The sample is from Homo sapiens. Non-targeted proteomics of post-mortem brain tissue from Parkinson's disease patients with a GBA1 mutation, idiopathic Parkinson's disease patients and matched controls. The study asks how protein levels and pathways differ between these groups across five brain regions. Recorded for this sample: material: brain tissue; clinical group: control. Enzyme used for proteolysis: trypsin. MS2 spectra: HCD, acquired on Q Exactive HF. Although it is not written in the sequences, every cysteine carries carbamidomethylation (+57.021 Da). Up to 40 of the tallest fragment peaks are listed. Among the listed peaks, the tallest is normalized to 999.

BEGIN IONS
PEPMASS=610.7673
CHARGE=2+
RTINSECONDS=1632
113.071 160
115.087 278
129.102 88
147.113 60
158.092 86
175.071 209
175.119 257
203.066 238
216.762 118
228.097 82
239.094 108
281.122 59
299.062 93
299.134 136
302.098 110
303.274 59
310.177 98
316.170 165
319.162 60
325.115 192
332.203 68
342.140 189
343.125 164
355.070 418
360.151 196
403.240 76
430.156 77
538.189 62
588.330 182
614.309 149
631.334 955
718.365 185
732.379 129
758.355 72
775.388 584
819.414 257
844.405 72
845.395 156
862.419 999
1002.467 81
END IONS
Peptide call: unknown
Observed mass: 1219.520 Da